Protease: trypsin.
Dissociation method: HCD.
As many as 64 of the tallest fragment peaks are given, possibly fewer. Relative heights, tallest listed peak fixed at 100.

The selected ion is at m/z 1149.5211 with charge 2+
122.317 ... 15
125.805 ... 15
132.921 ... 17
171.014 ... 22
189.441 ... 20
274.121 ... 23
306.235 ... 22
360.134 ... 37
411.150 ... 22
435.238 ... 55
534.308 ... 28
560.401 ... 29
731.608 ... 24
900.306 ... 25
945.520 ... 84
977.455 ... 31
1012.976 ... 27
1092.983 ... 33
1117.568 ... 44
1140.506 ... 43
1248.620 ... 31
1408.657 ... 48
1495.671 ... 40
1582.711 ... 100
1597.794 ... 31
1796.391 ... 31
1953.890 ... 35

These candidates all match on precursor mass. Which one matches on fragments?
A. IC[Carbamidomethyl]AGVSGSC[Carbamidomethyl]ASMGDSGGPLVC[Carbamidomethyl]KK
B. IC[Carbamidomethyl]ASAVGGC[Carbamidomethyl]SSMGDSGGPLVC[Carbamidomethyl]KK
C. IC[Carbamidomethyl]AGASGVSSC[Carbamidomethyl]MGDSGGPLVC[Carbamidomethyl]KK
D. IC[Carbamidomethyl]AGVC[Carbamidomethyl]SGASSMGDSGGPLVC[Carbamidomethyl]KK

C, that is, IC[Carbamidomethyl]AGASGVSSC[Carbamidomethyl]MGDSGGPLVC[Carbamidomethyl]KK.

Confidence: confident
Assignments: b2 (274.121), int. C[Carbamidomethyl]AGA (360.134), y3 (435.238), y4 (534.308), y9 (945.520), y20^2+ (977.455), y21^2+ (1012.976), y22^2+ (1092.983), y11 (1117.568), precursor-H2O^2+ (1140.506), y12 (1248.620), y13 (1408.657), y14 (1495.671), y15 (1582.711), y20 (1953.890)